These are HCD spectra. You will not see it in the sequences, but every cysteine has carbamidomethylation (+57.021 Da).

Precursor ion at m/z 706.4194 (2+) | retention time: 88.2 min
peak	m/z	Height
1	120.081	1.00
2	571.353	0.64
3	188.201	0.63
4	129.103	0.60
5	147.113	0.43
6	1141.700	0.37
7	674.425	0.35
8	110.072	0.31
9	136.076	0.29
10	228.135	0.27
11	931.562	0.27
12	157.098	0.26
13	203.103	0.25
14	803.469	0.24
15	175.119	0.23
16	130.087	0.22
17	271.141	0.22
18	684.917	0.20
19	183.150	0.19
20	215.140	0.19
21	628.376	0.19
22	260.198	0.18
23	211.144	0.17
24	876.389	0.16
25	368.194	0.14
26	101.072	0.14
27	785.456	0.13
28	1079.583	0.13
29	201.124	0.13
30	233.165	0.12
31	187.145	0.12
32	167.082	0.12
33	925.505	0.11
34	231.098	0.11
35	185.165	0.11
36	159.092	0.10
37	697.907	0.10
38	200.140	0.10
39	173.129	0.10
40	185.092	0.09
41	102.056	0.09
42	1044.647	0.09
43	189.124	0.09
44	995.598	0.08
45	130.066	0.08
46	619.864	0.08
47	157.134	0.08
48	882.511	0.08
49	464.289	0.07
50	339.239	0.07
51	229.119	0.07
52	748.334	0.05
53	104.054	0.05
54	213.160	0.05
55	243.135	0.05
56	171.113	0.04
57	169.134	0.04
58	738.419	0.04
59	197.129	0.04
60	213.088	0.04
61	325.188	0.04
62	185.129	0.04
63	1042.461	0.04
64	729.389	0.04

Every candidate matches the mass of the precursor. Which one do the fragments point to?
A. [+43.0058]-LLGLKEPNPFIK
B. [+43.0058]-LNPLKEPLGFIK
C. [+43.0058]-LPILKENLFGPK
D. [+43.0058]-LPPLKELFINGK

[+43.0058]-LNPLKEPLGFIK, choice B. Matches among the b and y ions: 4 for A, 14 for B, 3 for C and 4 for D.

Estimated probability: 99%
Annotation: 102.06 [imm. E]; 120.08 [imm. F]; 129.10 [a1]; 130.09 [y1-17]; 147.11 [y1]; 157.10 [b1]; 171.11 [int LG]; 183.15 [int PL-28]; 211.14 [int PL]; 260.20 [y2]; 271.14 [b2]; 325.19 [int NPL]; 339.24 [int PLK]; 368.19 [b3]; 464.29 [y4]; 571.35 [y10(2+)]; 619.86 [y11-17(2+)]; 628.38 [y11(2+)]; 674.43 [y6]; 697.91 [prec-17(2+)]; 738.42 [b6]; 785.46 [y7-18]; 803.47 [y7]; 931.56 [y8]; 1044.65 [y9]; 1141.70 [y10]